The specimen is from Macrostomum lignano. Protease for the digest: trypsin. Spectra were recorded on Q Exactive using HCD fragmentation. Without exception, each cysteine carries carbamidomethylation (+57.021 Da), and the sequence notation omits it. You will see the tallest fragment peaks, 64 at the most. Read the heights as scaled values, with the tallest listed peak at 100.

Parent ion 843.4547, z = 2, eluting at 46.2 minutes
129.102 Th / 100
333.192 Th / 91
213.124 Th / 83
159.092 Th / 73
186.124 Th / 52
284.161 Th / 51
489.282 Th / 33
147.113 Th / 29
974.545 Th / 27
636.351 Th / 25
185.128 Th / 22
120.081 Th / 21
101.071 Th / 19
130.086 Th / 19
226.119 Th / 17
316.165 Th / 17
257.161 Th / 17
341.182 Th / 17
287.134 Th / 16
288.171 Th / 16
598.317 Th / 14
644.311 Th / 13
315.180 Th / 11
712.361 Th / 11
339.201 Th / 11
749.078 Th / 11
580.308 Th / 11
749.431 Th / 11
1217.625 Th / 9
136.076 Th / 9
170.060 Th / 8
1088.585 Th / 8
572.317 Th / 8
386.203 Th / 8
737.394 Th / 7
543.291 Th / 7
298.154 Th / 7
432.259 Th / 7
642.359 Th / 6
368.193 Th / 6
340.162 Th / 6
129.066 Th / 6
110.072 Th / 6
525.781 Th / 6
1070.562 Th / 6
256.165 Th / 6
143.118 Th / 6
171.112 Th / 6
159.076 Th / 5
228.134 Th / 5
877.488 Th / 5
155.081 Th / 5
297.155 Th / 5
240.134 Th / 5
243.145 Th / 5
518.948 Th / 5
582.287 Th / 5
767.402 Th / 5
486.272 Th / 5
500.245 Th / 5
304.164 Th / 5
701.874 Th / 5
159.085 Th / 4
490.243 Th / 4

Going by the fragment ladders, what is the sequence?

Given a precursor m/z of 843.4547 and a charge of 2+, the neutral mass equals 1684.895 Da.

Stepping through the y ions from the C-terminus, beginning from water plus a proton (19.018):
y1 147.113: +128.095 = K
y2 333.192: +186.079 = W
y3 432.259: +99.067 = V
y4 489.282: +57.023 = G
y5 636.351: +147.069 = F
y6 749.431: +113.080 = L/I
y7 877.488: +128.057 = Q
y8 974.545: +97.057 = P
y9 1088.585: +114.040 = N
y10 1217.625: +129.040 = E
Delta mass, final y ion to intact peptide (MH+): 468.28 = a gap that this step does not resolve

b ions, from the N-terminus, starting at a proton (1.007):
b? 213.124: +212.117 = a gap that this step does not resolve
b? 284.161: +71.037 = A
b? 341.182: +57.021 = G
b? 598.317: +257.135 = a gap consistent with A + W, or E + K, or R + T
b? 712.361: +114.044 = N

Between the cleavages of b 341.182 and y 1217.625, by the precursor mass: 128.10 = K

That gives (212.117 Da)AGKENPQLFGVWK; these steps do not settle the rest. Leu and Ile weigh the same, so both are written L.

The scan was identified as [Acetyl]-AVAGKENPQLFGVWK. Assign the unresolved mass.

- [Acetyl]-AV: calculated 212.116, observed 212.117
Peptide mass: 1684.894 Da (calculated).

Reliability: high
Explained peaks:
101.071  Q immonium
120.081  F immonium
129.066  AG internal
129.102  y(1)-H2O
130.086  y(1)-NH3
143.118  VA-CO internal
147.113  y(1)
159.092  W immonium
171.112  VA internal
185.128  a(2)
186.124  GK internal
213.124  b(2)
226.119  PQ internal
228.134  VAG internal
256.165  a(3)
257.161  AGK internal
284.161  b(3)
304.164  FGV internal
315.180  y(2)-H2O
316.165  y(2)-NH3
333.192  y(2)
339.201  PQL internal
340.162  NPQ internal
341.182  b(4)
386.203  AGKE internal
432.259  y(3)
486.272  PQLF internal
489.282  y(4)
490.243  FGVW internal
525.781  b(10)++
543.291  PQLFG internal
580.308  b(6)-H2O
598.317  b(6)
636.351  y(5)
642.359  PQLFGV internal
701.874  y(12)++
712.361  b(7)
737.394  y(13)++
749.431  y(6)
877.488  y(7)
974.545  y(8)
1088.585  y(9)
1217.625  y(10)